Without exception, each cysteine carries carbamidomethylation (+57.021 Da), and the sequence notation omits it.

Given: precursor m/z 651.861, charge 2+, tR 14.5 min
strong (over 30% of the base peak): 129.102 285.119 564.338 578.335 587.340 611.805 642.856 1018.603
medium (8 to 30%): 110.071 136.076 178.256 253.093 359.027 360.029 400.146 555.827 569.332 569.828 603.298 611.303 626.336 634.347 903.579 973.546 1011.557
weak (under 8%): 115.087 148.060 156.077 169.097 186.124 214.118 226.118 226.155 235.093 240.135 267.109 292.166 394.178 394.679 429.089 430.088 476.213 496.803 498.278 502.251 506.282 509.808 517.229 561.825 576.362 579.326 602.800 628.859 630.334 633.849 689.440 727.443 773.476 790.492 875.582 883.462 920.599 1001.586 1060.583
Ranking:
1) YKKRLTLDHE 0.99
Calculated mass: 1301.7092 Da; Share of listed intensity explained: 47%; Backbone bonds with an ion: 8 of 9; Source protein: U3 small nucleolar ribonucleoprotein protein MPP10 (MPHOSPH10, O00566); Position in protein: 454-463; Measured neutral mass: 1301.707 Da
Assigned peaks:
ion	m/z
imm. H	110.07
imm. Y	136.08
y1	148.06
int DH	253.09
y2-H2O	267.11
y2	285.12
b2	292.17
y3	400.15
y8^2	506.28
b8^2	509.81
b9-H2O^2	569.33
b9-H2O^2 M+1	569.83
b4	576.36
b9^2	578.34
prec-H2O^2	642.86
b5	689.44
b6	790.49
a7	875.58
y7	883.46
b7	903.58
b8-NH3	1001.59
y8	1011.56
b8	1018.60

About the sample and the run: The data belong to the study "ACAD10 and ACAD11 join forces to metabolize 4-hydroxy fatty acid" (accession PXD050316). This one is from Homo sapiens. Sample conditions: material: cell lysate affinity pull-down; extract: anti-HA pull-down. Protease for the digest: Glu-C. Mass spectrometer: Orbitrap Fusion Lumos. Fragmentation method: HCD.